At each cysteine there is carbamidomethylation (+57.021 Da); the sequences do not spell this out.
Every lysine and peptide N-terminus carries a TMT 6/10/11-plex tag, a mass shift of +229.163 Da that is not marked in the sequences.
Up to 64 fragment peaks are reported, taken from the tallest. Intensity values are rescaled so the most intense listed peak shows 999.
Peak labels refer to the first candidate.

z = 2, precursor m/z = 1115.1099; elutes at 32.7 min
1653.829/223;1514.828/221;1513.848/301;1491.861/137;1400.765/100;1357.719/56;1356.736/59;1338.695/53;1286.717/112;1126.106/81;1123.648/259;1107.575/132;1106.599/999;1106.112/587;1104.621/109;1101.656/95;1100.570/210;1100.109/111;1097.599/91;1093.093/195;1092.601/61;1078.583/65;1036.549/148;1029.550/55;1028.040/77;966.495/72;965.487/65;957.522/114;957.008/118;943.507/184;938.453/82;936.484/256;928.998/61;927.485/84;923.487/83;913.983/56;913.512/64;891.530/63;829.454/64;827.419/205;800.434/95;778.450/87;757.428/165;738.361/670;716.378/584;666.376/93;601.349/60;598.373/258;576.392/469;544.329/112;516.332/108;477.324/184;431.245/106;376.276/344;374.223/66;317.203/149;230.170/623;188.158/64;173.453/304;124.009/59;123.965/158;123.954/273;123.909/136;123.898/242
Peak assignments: cleaved tag at 230.170, b1 at 317.203, b2 at 374.223, y1 at 376.276, b3 at 431.245, y2 at 477.324, a4 at 516.332, b4 at 544.329, y3 at 576.392, b5 at 601.349, b6 at 716.378, y11^2 at 757.428, y5 at 800.434, b7 at 829.454, y6 at 913.512, b8 at 943.507, y16^2 at 957.008, p-H2O^2 at 1106.112, p-NH3^2 at 1106.599, y8 at 1123.648, y9 at 1286.717, y10 at 1400.765, y11 at 1513.848, b14 at 1653.829
Interpretation: SGGLGDLNYPLISDVTK and a sodium ion in place of a proton (+21.982 Da), position not fixed by the fragments
How sure: fairly high, 90%
Alternatives: none in contention
Protein match: 2-Cys peroxiredoxin BAS1, chloroplastic (BAS1, Q96291); Protein positions: 161-177

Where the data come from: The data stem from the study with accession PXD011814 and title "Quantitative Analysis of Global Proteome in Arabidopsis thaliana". The analysed material came from Arabidopsis thaliana. Recorded for this sample: material: seedling. The proteins underwent trypsin digestion. Fragment spectra were generated by HCD and measured on Q Exactive.